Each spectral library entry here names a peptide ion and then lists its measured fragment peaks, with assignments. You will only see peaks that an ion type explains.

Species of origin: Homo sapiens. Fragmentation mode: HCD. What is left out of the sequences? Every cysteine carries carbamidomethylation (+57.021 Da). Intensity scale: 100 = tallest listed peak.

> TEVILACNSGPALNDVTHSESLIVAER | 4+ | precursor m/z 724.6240
157.135	6	int LA-CO
169.098	7	int PA
175.120	10	y1
185.130	10	int LA
185.166	8	int VI-CO
199.182	14	int IL-CO
201.125	6	int VT
202.084	5	int NS
213.161	8	int VI
227.177	14	int IL
229.120	10	int EV
343.164	6	int LND
375.201	20	y3
474.271	34	y4
511.258	5	int PALND
570.809	10	y10++
571.311	11	y10++ iso1
587.357	22	y5
617.663	36	y17+++
621.329	9	y11++
636.669	6	y18+++
670.866	8	y12++
728.382	14	y13++
776.894	7	y14-NH3++
785.403	53	y14++
841.945	46	y15++
877.464	26	y16++
916.517	10	y8
925.991	100	y17++
954.502	59	y18++
989.510	6	y19-NH3++
998.019	29	y19++
1003.551	28	y9
1046.524	8	y20-NH3++
1055.041	9	y20++
1140.607	15	y10
1241.659	21	y11
1340.723	5	y12
Certainty: 98%

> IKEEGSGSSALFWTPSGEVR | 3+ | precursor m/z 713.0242
120.081	21	imm F
159.092	23	imm W
175.119	8	y1
242.129	2	b4-NH3++
242.188	2	b2
260.141	2	int WT-CO
274.189	13	y2
288.133	1	int WT
322.672	16	b6++
334.156	6	int FW
364.191	6	y7-H2O++
371.157	2	int PSGE
460.248	3	y4
473.727	2	b10++
530.267	2	b11++
547.285	13	y5
587.315	11	y10-H2O++
587.815	13	y10-H2O++ iso1
626.325	2	b6-H2O
627.313	3	y6-NH3
644.337	100	b6
701.356	7	b7
745.385	40	y7
913.451	5	y8-H2O
914.439	2	y8-NH3
931.466	32	y8
946.452	14	b10
1041.523	2	b11-H2O
1059.528	11	b11
1061.517	2	y9-NH3
1078.530	9	y9
1206.603	8	b12
Certainty: 98%

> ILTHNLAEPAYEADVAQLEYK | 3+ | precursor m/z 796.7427
101.071	14	imm Q
102.055	13	imm E
110.072	14	imm H
129.102	20	y1-H2O
130.087	9	y1-NH3
136.076	100	imm Y
141.102	13	int PA-CO
147.113	19	y1
169.097	26	int PA
199.181	8	a2
200.103	7	int AQ
215.139	7	int LT
227.102	13	int EP
265.119	14	int YE-CO
293.113	22	int YE
310.176	29	y2
332.161	12	int PAY
421.212	7	y3-H2O
439.219	13	y3
461.203	21	int EPAY
479.175	7	int YEAD
495.274	16	b9++
530.793	11	b10++
552.305	19	y4
579.330	10	b5
612.323	12	b11++
647.265	21	int PAYEAD
663.339	9	y5-NH3
676.847	8	b12++
680.366	17	y5
692.411	17	b6
748.869	13	y13++
751.400	55	y6
763.453	26	b7
850.472	24	y7
874.479	7	b8-H2O
875.478	8	b8-H2O iso1
892.490	93	b8
965.495	44	y8
1036.532	48	y9
1060.582	44	b10
1165.574	28	y10
1223.645	10	b11
1328.638	16	y11
Certainty: 99%

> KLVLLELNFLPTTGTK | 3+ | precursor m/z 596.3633
102.055	4	imm E
120.081	77	imm F
129.102	20	y1-H2O
130.086	3	y1-NH3
147.113	4	y1
185.164	5	int LV-CO
200.140	5	int LN-CO
213.160	3	int LV
228.136	3	int LN
300.154	4	int PTT
302.669	12	y6++
305.181	3	y3
406.229	9	y4
454.339	4	b4
507.277	8	y5
567.421	8	b5
586.316	11	y6-H2O
604.330	100	y6
696.469	14	b6
717.414	14	y7
809.545	11	b7
847.458	4	y8-NH3
864.481	9	y8
906.558	3	b8-NH3
923.589	25	b8
961.499	15	y9-NH3
978.513	3	y9
979.523	3	y9 iso1
1070.667	15	b9
Certainty: 99%

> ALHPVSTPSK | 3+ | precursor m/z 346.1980
110.072	42	imm H
129.102	39	y1-H2O
130.086	11	y1-NH3
147.113	44	y1
157.134	41	a2
166.102	3	y3++
169.133	20	int PV-CO
185.092	6	int PS
185.129	6	b2
197.129	5	int PV
216.134	8	y2-H2O
234.145	36	y2
235.120	10	int HP
251.150	54	int LH
304.178	8	b3-H2O
313.186	18	y3-H2O
322.187	56	b3
331.197	100	y3
334.189	7	int HPV
432.246	5	y4
501.271	6	y5-H2O
518.309	23	b5
519.276	7	y5
587.333	43	b6-H2O
605.344	10	b6
618.345	6	y6
688.375	6	b7-H2O
715.399	43	y7
Certainty: 99%

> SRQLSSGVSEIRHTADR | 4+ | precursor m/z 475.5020
101.071	10	imm Q
102.055	12	imm E
110.071	22	imm H
175.119	40	y1
183.112	9	int LS-H2O
201.123	8	int LS
223.108	8	y4-NH3++
227.113	8	b2-NH3
244.141	10	b2
286.661	3	b5++
362.187	8	y9+++
372.199	31	b3
434.741	22	y7++
457.287	9	a4
462.233	5	y4
485.283	21	b4
499.263	9	y8++
533.772	8	y9-H2O++
534.265	9	y9-NH3++
542.778	100	y9++
554.307	7	b5-H2O
572.314	10	b5
592.314	15	y10++
599.290	8	y5
620.823	26	y11++
655.333	7	y12-H2O++
664.339	32	y12++
698.847	3	y13-H2O++
707.855	13	y13++
716.368	33	b7
Certainty: 99%